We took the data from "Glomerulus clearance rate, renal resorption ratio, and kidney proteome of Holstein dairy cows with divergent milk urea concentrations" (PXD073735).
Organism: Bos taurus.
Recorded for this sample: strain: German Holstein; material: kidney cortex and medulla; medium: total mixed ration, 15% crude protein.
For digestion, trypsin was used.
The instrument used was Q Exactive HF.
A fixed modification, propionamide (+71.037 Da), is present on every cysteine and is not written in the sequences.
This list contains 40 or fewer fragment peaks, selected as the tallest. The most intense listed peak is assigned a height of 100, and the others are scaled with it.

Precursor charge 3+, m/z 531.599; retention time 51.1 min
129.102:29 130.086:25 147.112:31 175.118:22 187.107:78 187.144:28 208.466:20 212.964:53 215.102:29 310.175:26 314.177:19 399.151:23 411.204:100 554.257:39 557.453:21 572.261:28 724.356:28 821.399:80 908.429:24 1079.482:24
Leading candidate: DVQQTLSPGDELYK
Confidence: very strong, 99%
PTMs: none; Molecular formula: C69H109N17O26; Explained intensity: 74%; Cleavages seen: 7 of 13; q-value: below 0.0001; Protein match: Peptidoglycan recognition protein 1 (PGLYRP1, Q8SPP7); Position in protein: 166-179; Species: Bos taurus; Order not fixed by the main ion series: D1-V2, Q3-T5, G9-L12
Annotation: [(129.102, "y1-H2O"), (130.086, "y1-NH3"), (147.112, "y1"), (187.107, "a2"), (215.102, "b2"), (310.175, "y2"), (399.151, "internal PGDE"), (411.204, "y7²⁺"), (554.257, "b5-H2O"), (572.261, "b5"), (724.356, "y6"), (821.399, "y7"), (908.429, "y8")]